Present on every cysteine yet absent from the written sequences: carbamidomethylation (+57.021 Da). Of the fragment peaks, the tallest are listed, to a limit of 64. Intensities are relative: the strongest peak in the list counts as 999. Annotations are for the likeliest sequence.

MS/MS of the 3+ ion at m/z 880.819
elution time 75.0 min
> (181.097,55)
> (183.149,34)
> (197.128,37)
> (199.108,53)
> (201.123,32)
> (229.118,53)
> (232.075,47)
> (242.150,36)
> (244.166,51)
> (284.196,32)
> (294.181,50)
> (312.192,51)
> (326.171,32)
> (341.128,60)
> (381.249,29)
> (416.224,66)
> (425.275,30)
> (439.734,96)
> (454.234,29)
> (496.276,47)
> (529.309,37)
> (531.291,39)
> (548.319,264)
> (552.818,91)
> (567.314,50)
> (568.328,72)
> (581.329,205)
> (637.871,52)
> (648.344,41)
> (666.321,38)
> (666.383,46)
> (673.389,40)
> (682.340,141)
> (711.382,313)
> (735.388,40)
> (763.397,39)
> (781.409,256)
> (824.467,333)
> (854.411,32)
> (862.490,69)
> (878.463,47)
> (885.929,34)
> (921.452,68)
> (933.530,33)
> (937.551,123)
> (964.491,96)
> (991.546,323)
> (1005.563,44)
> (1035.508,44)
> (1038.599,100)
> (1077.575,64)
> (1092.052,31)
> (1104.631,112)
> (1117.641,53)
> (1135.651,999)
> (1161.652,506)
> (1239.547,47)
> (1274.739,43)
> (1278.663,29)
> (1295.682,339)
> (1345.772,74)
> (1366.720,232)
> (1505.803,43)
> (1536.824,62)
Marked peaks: 181.097 internal PT-H2O, 197.128 b2+, 199.108 internal PT, 201.123 internal VE-CO, 229.118 internal VE, 232.075 internal AC, 242.150 internal QL, 284.196 internal LLG, 294.181 internal PTI-H2O, 312.192 internal PTI, 326.171 internal PVE, 381.249 internal PLLG, 425.275 internal PTIL, 531.291 y4-NH3+, 548.319 y4+, 567.314 internal PVEQL, 568.328 y9++, 648.344 y10++, 666.383 b6+, 682.340 internal PVEQLD, 711.382 y5+, 763.397 b7-H2O+, 781.409 b7+, 824.467 y6+, 878.463 b8+, 937.551 y7+, 991.546 b9+, 1038.599 y8+, 1104.631 b10+, 1117.641 y9-H2O+, 1135.651 y9+, 1161.652 b11+, 1274.739 b12+, 1278.663 y10-NH3+, 1295.682 y10+, 1345.772 b13+, 1366.720 y11+, 1505.803 b14+, 1536.824 y13+
Ranking:
  VPVEQLDPLLGIACPTILYPYLR 85%
  PVVEQLDPLLGIACPTILYPYLR 15%
The order of two neighbouring residues is in doubt.
Calculated mass: 2639.4397 Da
Matched intensity: 78%
Bond coverage: 15 of 22
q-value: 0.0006
Source protein: Protein-export protein SecB (secB, Q0KET5)
Observed mass: 2639.435 Da
Termini: one end was not made by the enzyme
Stretches of unproven order: V1-P2, V3-L6, P20-R23

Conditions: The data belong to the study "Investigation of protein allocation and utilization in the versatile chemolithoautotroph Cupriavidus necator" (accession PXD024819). Source species: Cupriavidus necator H16. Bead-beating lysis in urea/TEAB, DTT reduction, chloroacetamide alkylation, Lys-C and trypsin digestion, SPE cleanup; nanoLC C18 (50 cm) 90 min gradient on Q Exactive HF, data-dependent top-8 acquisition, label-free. Sample conditions: strain: H16 (DSM 428); genome: GCA_000009285.2; material: whole cells; setting: chemostat steady state; medium: minimal medium, ammonium limitation (fructose carbon source); dilution rate: 0.20 per hour. Proteolysis: trypsin. The fragmentation method was HCD, and the measurements were made on Q Exactive HF.